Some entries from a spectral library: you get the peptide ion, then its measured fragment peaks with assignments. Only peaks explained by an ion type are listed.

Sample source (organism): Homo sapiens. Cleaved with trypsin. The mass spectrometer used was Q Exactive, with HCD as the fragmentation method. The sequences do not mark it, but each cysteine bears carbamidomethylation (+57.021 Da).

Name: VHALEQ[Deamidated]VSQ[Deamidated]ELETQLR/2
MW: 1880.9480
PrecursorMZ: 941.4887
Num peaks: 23
175.120 31 y1
201.124 7 int. Q[Deamidated]V-CO
209.104 8 int. HA
209.141 9 a2
229.120 5 int. Q[Deamidated]V
237.135 100 b2
288.203 4 y2
290.161 5 b3-H2O
308.173 77 b3
421.255 9 b4
517.309 8 y4
550.299 8 b5
679.345 16 b6
759.437 6 y6
778.408 4 b7
888.486 5 y7
976.460 4 b9-H2O
1104.557 30 y9
1203.615 19 y10
1332.669 23 y11
1461.703 30 y12
1574.808 25 y13
1645.839 48 y14
Conf.: 99%